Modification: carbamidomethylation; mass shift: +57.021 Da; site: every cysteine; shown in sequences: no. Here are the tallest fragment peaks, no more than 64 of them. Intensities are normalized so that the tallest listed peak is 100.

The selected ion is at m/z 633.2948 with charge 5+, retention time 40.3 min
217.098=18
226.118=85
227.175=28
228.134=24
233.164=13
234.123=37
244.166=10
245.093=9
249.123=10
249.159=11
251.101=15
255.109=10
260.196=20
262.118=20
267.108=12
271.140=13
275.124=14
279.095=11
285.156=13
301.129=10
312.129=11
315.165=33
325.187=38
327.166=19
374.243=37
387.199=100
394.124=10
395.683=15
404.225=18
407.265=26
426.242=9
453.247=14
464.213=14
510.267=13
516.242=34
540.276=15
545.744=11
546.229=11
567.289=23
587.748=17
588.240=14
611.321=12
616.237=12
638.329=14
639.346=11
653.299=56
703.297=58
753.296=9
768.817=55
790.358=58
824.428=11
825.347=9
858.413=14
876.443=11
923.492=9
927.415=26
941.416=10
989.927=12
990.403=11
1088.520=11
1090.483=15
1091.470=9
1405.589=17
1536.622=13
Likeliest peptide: NVTPQVQGVNFGGTNIMGEEYHHHEPDR
Certainty: 99%
Calculated monoisotopic mass: 3161.4373 Da | Error: +0.1 ppm | Neutral mass: 3161.438 Da | Residues whose order the peaks leave open: N1-T3, P4-Q5, Q7-G8, N10-F11, G12-I16, G18-E20, P26-R28
Fragment assignments:
387.199,y3
516.242,y4
653.299,y5
790.358,y6
395.683,y6 2+
927.415,y7
464.213,y7 2+
1090.483,y8
545.744,y8 2+
1405.589,y11
703.297,y11 2+
1536.622,y12
768.817,y12 2+
989.927,y17 2+
315.165,b3
540.276,b5
639.346,b6
824.428,b8
923.492,b9
226.118,int. PQ
228.134,int. QV
234.123,int. NF-CO
262.118,int. NF
267.108,int. HE
271.140,int. GVN
275.124,int. HH
285.156,int. VQG
301.129,int. YH
325.187,int. PQV
327.166,int. TPQ
453.247,int. PQVQ
510.267,int. PQVQG
Likely co-fragmented peptide: DQDGHGTHTAATVAGSPVHGANLLGYAYGTAR/5 at m/z 633.91, with y4 404.225, y5 567.289, y6 638.329, y8 858.413

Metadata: The digesting enzyme was trypsin. MS/MS fragmentation: HCD.